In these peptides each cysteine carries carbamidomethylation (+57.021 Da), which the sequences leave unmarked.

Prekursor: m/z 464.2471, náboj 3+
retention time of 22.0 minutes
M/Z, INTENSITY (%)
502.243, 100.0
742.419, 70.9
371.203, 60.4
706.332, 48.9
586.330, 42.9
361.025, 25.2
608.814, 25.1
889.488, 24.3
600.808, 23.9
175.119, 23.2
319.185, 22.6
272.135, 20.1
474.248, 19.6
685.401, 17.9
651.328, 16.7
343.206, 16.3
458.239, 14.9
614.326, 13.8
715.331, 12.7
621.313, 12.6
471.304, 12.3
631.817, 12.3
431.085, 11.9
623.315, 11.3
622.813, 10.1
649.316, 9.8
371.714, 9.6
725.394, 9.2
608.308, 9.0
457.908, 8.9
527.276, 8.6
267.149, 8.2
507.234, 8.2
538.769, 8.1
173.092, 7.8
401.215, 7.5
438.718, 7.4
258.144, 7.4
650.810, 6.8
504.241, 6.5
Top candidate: RDVMFGVDRPAK, very high, 99%
Molecular formula: C60H99N19O17S
Error: +0.6 ppm
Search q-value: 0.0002
Stretches of unproven order: R1-D2, P10-A11
What each peak is:
- 471.304: y4+
- 586.330: y5+
- 685.401: y6+
- 343.206: y6++
- 742.419: y7+
- 371.714: y7++
- 889.488: y8+
- 272.135: b2+
- 371.203: b3+
- 502.243: b4+
- 649.316: b5+
- 706.332: b6+
- 538.769: b9++
- 622.813: b11++
- 725.394: y7-NH3+
- 608.814: y11-H2O++
- 474.248: a4+
- 621.313: a5+
- 458.239: precursor-H2O+++
- 623.315: b11++ 13C

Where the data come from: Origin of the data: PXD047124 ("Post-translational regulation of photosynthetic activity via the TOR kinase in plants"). The sample was obtained from Nicotiana benthamiana. Agroinfiltrated leaves; biotin-labelled proteins enriched on streptavidin beads, or GFP-fusions immunoprecipitated with anti-GFP nanobody beads; on-bead or S-trap trypsin digestion; C18 nanoLC, Q Exactive Plus positive mode, top-10 DDA. Experimental condition: material: leaf; treatment: AZD-8055 (TOR inhibitor); dose: 10 µM. The digest was prepared with trypsin. How were the ions fragmented? By HCD.